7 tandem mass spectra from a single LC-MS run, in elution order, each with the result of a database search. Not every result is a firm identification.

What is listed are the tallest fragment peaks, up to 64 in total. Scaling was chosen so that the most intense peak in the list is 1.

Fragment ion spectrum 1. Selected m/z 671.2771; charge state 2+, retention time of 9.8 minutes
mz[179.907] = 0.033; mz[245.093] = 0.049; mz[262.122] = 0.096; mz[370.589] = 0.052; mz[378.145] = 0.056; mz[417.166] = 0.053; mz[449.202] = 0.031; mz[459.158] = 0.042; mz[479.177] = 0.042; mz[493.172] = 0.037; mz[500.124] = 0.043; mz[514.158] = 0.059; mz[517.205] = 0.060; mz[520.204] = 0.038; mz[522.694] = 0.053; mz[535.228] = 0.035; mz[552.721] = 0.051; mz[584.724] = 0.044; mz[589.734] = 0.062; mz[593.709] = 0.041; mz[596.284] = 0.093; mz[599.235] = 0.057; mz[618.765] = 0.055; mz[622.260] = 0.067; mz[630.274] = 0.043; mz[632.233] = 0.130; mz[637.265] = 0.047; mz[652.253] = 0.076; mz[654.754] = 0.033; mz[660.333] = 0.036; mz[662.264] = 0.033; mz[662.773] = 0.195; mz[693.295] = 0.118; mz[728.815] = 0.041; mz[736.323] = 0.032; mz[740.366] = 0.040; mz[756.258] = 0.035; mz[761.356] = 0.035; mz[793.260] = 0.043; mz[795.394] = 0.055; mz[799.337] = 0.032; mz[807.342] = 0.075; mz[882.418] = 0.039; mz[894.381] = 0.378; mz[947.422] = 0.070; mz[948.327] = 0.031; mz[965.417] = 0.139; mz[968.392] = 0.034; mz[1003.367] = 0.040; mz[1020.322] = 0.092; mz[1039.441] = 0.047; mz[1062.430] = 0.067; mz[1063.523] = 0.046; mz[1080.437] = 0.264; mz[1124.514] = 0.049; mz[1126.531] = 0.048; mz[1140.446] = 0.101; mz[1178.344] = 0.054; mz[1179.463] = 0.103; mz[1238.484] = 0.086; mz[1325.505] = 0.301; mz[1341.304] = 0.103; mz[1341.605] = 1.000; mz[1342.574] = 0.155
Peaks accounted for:
535.228	y4+
622.260	y5+ +S
693.295	y6+ +A
894.381	y8+ +SN
965.417	y9+ +A
1080.437	y10+ +D
262.122	b2+ +NF
807.342	b8+
1062.430	y10-H2O+
245.093	b2-NH3+
517.205	b5-H2O+
632.233	b6-NH3+
662.264	precursor-H2O++
662.773	precursor-NH3++
Top candidate: NFDASNASC(cam)GE(me)R
Chance of being right: 0.80
Next best: NFDASNASC(cam)GER(me), probability 0.10
The site of the modification is ambiguous.
Neutral mass: 1340.540 Da

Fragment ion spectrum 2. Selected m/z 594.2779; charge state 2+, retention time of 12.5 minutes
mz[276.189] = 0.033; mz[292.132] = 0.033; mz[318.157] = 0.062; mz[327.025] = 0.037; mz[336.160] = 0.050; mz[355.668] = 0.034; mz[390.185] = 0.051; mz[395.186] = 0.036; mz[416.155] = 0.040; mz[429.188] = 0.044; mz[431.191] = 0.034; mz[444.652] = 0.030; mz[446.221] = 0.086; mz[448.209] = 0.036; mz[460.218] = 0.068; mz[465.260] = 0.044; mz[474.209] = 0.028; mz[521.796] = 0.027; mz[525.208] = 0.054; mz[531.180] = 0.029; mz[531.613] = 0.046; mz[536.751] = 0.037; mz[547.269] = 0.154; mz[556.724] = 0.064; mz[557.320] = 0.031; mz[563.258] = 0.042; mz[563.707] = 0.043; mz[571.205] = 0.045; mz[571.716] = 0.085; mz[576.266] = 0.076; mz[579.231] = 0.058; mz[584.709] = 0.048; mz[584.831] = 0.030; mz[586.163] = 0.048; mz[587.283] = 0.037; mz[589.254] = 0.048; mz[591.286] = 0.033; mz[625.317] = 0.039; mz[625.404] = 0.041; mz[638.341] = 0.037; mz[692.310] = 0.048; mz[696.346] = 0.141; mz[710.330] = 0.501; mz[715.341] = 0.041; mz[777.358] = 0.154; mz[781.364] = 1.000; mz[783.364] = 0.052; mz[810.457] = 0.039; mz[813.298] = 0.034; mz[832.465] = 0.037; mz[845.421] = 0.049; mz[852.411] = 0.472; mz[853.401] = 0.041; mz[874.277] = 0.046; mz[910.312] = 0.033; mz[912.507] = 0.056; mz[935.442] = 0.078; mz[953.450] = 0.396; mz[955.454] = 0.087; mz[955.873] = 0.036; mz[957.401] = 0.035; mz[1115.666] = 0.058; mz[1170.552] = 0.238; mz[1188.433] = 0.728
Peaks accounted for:
446.221	y3+ +PC(cam)R(me)
547.269	y4+ +T
710.330	y5+ +Y
355.668	y5++
781.364	y6+ +A
852.411	y7+ +A
953.450	y8+ +T
336.160	b3+ +AYT
429.188	y3-NH3+
692.310	y5-H2O+
935.442	y8-H2O+
460.218	b5-H2O+
Top candidate: AYTAAYTPC(cam)R(me)
Chance of being right: 0.90
Theoretical neutral mass: 1186.5441 Da | Neutral mass: 1186.541 Da

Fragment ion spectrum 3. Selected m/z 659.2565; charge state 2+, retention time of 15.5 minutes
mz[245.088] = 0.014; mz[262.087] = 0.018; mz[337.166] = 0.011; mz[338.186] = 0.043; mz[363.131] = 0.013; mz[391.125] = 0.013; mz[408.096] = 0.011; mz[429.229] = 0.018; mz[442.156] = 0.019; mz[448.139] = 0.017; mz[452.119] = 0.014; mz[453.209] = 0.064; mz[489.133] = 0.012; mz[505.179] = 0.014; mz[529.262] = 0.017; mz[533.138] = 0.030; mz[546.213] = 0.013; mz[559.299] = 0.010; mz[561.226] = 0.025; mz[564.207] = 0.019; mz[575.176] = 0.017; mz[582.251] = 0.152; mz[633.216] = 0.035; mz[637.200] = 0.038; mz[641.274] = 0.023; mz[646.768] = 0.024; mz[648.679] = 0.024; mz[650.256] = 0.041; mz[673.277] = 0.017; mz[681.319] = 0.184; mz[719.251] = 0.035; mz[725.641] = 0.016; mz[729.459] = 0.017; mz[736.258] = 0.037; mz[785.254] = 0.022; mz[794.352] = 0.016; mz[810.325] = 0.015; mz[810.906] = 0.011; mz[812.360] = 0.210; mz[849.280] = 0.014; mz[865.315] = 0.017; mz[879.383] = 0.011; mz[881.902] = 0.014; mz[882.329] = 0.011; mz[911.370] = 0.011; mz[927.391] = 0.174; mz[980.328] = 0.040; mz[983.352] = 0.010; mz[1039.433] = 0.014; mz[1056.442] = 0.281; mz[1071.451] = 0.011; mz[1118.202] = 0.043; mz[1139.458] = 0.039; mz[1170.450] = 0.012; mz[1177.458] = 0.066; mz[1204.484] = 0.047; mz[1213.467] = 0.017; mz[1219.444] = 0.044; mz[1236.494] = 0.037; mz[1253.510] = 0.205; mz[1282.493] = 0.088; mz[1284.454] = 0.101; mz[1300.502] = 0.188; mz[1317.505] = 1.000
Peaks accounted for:
338.186	y2+ +YR
453.209	y3+ +D
582.251	y4+ +E
681.319	y5+ +V
812.360	y6+ +M
927.391	y7+ +D
1056.442	y8+ +Q(deam)
262.087	b2+ +NM(ox)
391.125	b3+ +Q(deam)
637.200	b5+ +DM
736.258	b6+ +V
865.315	b7+ +E
980.328	b8+ +D
794.352	y6-H2O+
442.156	b4-CH4SO+
489.133	b4-NH3+
719.251	b6-NH3+
363.131	a3+
650.256	precursor-H2O++
1317.505	precursor+
Top candidate: NM(ox)Q(deam)DMVEDYR
Chance of being right: 0.98
Theoretical neutral mass: 1316.5013 Da | Neutral mass: 1316.498 Da

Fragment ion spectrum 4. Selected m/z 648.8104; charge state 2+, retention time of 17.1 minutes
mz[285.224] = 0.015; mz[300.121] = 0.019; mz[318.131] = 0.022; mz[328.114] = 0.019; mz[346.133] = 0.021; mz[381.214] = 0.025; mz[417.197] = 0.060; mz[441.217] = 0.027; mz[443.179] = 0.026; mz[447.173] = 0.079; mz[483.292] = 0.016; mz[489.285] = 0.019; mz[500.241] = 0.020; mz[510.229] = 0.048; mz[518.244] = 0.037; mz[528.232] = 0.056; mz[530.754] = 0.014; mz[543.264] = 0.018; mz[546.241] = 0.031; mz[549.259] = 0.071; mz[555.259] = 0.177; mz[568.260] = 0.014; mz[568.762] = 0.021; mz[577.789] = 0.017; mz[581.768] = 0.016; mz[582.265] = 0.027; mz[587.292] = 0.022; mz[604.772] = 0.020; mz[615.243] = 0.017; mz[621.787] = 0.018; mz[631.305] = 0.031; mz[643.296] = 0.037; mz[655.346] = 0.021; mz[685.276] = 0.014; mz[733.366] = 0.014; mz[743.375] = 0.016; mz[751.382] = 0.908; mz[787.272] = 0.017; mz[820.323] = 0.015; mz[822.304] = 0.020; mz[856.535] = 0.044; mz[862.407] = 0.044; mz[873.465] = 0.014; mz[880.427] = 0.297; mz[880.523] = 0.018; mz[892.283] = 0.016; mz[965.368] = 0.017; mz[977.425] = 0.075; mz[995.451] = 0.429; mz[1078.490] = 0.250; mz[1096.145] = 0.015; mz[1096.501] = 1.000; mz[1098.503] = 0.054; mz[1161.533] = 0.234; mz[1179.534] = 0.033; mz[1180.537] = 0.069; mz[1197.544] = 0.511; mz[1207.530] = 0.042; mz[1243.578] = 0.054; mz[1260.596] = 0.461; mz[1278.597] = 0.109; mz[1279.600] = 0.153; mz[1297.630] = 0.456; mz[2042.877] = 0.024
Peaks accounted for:
381.214	y3+ +SFK
555.259	y4+ +C(pam)
751.382	y6+ +PV
880.427	y7+ +E
995.451	y8+ +D
1096.501	y9+ +T
1197.544	y10+ +T
417.197	b4+
546.241	b5+ +E
643.296	b6+ +P
733.366	y6-H2O+
862.407	y7-H2O+
1078.490	y9-H2O+
1179.534	y10-H2O+
528.232	b5-H2O+
518.244	a5+
300.121	internal-TTD-H2O
318.131	internal-TTD
443.179	internal-TDEP
447.173	internal-TTDE
Top candidate: VTTDEPVC(pam)SFK
Chance of being right: 0.90
Theoretical neutral mass: 1295.6068 Da | Neutral mass: 1295.606 Da

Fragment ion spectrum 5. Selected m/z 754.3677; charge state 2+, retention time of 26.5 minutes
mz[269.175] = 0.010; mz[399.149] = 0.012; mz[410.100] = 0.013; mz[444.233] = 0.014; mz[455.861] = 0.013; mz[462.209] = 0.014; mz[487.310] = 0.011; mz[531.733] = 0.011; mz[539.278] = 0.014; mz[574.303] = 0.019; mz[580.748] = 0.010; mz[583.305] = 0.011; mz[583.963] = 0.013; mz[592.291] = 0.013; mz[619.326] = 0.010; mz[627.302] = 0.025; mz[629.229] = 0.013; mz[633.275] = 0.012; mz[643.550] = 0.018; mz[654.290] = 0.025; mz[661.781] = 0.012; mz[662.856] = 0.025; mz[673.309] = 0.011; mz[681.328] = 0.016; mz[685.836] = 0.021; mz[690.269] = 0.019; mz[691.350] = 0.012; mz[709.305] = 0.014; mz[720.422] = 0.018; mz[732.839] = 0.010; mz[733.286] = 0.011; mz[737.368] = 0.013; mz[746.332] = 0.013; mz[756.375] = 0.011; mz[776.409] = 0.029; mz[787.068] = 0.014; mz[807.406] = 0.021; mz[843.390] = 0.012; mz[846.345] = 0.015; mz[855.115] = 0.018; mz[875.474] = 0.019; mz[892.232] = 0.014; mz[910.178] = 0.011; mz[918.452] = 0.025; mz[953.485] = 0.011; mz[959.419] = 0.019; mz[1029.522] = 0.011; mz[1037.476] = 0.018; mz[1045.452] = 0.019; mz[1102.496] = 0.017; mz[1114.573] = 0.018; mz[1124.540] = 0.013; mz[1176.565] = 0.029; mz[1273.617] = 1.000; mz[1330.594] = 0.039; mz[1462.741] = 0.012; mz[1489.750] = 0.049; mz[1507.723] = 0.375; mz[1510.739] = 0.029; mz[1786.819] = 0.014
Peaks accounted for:
592.291	y6+
691.350	y7+ +V
875.474	y9+ +LA
1176.565	y12+ +N(deam)GE
1273.617	y13+ +P
746.332	b7+
1507.723	precursor+
399.149	internal-PN(deam)GE
Top candidate: FSPN(deam)GELAVSVGSDK
Chance of being right: 0.45
Neutral mass: 1506.721 Da

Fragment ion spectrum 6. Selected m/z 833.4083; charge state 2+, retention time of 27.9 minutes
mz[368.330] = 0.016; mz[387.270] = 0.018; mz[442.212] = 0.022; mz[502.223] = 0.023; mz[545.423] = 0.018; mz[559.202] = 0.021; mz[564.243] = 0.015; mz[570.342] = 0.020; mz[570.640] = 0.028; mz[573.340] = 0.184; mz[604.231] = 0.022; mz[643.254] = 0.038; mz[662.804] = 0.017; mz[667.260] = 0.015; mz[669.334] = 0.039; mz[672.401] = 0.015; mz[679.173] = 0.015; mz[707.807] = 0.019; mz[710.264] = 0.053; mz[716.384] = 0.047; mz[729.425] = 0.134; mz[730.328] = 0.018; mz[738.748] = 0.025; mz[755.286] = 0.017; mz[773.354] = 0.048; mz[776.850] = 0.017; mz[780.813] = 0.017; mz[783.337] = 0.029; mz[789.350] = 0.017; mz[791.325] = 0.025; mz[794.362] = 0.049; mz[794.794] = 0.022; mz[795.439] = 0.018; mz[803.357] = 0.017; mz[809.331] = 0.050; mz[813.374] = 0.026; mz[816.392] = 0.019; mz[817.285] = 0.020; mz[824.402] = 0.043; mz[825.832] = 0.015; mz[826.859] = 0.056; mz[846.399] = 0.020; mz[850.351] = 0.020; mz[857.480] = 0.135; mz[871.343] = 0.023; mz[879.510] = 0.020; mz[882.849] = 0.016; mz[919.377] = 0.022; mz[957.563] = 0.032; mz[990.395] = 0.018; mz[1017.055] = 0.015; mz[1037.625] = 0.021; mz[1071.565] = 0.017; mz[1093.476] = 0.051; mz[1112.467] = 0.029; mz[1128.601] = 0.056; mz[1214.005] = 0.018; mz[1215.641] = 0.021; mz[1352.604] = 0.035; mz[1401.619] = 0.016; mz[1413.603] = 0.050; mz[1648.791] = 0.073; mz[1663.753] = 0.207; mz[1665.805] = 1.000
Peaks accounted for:
387.270	y3+ +VLR
573.340	y5+ +GE
672.401	y6+ +V
729.425	y7+ +G
857.480	y8+ +Q
1071.565	y10+ +DV
1128.601	y11+ +G
1215.641	y12+ +S
710.264	b7+
809.331	b8+ +V
1093.476	b11+ +QGV
791.325	b8-H2O+
919.377	b9-H2O+
824.402	precursor-H2O++
1665.805	precursor+
Top candidate: SFSESGDVQGVGEVLR
Chance of being right: 0.99
Theoretical neutral mass: 1664.8006 Da | Neutral mass: 1664.802 Da

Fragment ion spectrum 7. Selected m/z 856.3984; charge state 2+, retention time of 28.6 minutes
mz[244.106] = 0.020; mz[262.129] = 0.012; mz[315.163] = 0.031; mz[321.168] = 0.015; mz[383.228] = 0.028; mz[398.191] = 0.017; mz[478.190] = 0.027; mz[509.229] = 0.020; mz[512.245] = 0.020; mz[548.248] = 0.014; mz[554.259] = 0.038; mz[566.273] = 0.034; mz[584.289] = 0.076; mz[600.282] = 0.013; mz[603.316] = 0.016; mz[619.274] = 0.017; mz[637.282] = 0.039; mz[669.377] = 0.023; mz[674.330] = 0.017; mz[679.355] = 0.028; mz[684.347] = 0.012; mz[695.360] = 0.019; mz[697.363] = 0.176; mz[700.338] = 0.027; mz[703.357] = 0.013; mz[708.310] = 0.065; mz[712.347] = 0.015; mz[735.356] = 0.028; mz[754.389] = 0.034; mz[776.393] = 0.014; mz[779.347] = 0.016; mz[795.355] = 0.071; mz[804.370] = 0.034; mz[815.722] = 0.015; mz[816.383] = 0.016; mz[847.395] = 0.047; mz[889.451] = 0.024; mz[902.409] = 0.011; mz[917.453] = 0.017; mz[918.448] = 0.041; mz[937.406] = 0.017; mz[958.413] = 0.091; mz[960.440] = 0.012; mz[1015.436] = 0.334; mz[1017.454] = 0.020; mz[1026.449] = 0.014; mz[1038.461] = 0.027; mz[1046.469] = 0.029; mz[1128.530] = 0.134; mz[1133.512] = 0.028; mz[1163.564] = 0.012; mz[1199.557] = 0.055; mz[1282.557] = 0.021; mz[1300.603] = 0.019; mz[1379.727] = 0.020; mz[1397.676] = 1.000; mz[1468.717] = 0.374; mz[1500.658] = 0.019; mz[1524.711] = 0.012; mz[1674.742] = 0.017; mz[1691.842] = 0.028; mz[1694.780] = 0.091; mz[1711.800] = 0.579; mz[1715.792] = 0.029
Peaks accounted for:
509.229	y4+
637.282	y5+ +Q
708.310	y6+ +A
795.355	y7+ +S
958.413	y8+ +Y
1015.436	y9+ +G
1128.530	y10+ +I
1199.557	y11+ +A
600.282	y11++
1300.603	y12+ +T
1397.676	y13+ +P
1468.717	y14+ +A
244.106	b2+ +GW
584.289	b6+
697.363	b7+ +I
754.389	b8+ +G
917.453	b9+ +Y
566.273	b6-H2O+
679.355	b7-H2O+
669.377	a7+
847.395	precursor-H2O++
1711.800	precursor+
383.228	internal-PTAI
603.316	internal-PTAIGY
Top candidate: GWAPTAIGYSAQGMC(pam)K
Chance of being right: 0.70
Neutral mass: 1710.782 Da

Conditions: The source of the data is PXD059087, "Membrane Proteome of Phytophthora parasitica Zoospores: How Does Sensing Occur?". Source species: Phytophthora nicotianae. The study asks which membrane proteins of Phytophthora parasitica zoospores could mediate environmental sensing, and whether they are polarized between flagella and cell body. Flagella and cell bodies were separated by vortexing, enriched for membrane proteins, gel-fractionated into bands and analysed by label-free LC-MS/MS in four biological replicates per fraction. The digestion used trypsin. Acquisition was done on timsTOF Pro.